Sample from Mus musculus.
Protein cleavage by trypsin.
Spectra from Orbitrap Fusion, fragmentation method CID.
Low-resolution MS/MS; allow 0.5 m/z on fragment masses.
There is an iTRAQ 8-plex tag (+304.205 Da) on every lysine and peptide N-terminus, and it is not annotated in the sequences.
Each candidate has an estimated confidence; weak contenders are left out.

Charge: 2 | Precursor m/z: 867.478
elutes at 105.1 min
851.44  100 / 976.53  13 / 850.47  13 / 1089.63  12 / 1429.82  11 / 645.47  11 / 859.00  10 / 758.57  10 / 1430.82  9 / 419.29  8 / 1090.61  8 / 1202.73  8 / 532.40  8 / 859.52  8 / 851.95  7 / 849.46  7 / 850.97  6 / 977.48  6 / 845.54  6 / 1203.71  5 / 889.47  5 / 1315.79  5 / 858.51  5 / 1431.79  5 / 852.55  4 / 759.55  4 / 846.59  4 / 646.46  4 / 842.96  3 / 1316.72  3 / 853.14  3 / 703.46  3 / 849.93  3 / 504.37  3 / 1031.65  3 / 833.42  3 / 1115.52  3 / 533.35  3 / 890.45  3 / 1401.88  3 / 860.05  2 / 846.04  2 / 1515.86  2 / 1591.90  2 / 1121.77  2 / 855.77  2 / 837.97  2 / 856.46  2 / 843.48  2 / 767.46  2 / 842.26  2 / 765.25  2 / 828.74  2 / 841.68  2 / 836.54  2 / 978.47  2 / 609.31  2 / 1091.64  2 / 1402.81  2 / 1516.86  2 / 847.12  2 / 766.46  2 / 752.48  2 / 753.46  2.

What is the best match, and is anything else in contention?
1. NLLLSGEQLEASR: 99%

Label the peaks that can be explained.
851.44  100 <none> / 976.53  13 <y_9> / 850.47  13 <none> / 1089.63  12 <y_10> / 1429.82  11 <none> / 645.47  11 <b_3> / 859.00  10 <none> / 758.57  10 <b_4> / 1430.82  9 <none> / 419.29  8 <b_1> / 1090.61  8 <y_10 isotope> / 1202.73  8 <y_11> / 532.40  8 <b_2> / 859.52  8 <none> / 851.95  7 <none> / 849.46  7 <none> / 850.97  6 <none> / 977.48  6 <y_9 isotope> / 845.54  6 <b_5> / 1203.71  5 <y_11 isotope> / 889.47  5 <y_8> / 1315.79  5 <y_12> / 858.51  5 <precursor-H2O^2> / 1431.79  5 <none> / 852.55  4 <none> / 759.55  4 <b_4 isotope> / 846.59  4 <none> / 646.46  4 <b_3 isotope> / 842.96  3 <none> / 1316.72  3 <y_12 isotope> / 853.14  3 <none> / 703.46  3 <y_6> / 849.93  3 <none> / 504.37  3 <a_2> / 1031.65  3 <b_7> / 833.42  3 <none> / 1115.52  3 <none> / 533.35  3 <b_2 isotope> / 890.45  3 <y_8 isotope> / 1401.88  3 <b_10> / 860.05  2 <none> / 846.04  2 <none> / 1515.86  2 <none> / 1591.90  2 <none> / 1121.77  2 <none> / 855.77  2 <none> / 837.97  2 <none> / 856.46  2 <none> / 843.48  2 <none> / 767.46  2 <none> / 842.26  2 <none> / 765.25  2 <none> / 828.74  2 <none> / 841.68  2 <none> / 836.54  2 <none> / 978.47  2 <none> / 609.31  2 <none> / 1091.64  2 <none> / 1402.81  2 <b_10 isotope> / 1516.86  2 <none> / 847.12  2 <none> / 766.46  2 <none> / 752.48  2 <none> / 753.46  2 <none>.